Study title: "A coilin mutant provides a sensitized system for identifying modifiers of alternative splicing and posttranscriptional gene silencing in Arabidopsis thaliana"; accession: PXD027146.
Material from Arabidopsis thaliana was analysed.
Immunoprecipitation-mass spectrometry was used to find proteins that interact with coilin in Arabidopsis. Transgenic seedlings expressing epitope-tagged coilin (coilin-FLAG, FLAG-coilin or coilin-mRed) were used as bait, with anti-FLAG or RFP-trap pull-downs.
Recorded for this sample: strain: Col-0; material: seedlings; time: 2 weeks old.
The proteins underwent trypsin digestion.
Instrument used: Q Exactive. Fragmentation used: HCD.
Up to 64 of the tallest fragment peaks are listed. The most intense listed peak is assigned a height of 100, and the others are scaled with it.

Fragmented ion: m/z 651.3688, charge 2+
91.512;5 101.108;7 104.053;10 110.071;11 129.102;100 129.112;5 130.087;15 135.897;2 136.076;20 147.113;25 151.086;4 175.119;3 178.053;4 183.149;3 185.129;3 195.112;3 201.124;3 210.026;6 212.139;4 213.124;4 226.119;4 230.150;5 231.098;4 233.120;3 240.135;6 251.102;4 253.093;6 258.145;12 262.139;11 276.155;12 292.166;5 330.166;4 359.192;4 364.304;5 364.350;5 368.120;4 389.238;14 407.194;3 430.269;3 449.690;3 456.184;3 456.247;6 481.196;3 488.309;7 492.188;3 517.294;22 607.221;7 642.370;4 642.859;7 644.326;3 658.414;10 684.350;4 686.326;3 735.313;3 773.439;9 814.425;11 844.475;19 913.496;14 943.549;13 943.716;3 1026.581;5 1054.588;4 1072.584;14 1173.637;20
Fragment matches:
y1	147.11
y2	276.16
y3	389.24
y4	488.31
y6	658.41
y7	773.44
y8	844.48
y9	943.55
y10	1072.58
y11	1173.64
b2	230.15
b3	359.19
b6	644.33
b8	814.43
b9	913.50
b10	1026.58
y1-H2O	129.10
y1-NH3	130.09
y2-H2O	258.15
y10-H2O	1054.59
b2-H2O	212.14
b2-NH3	213.12
a1	101.11
prec-H2O^2	642.37
prec-NH3^2	642.86
TE internal	231.10
TEV internal	330.17
Candidates, best first:
- KTEVADGLVLEK	99%
Mods: none; Monoisotopic mass: 1300.7238 Da; Share of listed intensity explained: 63%; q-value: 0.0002; Observed mass: 1300.723 Da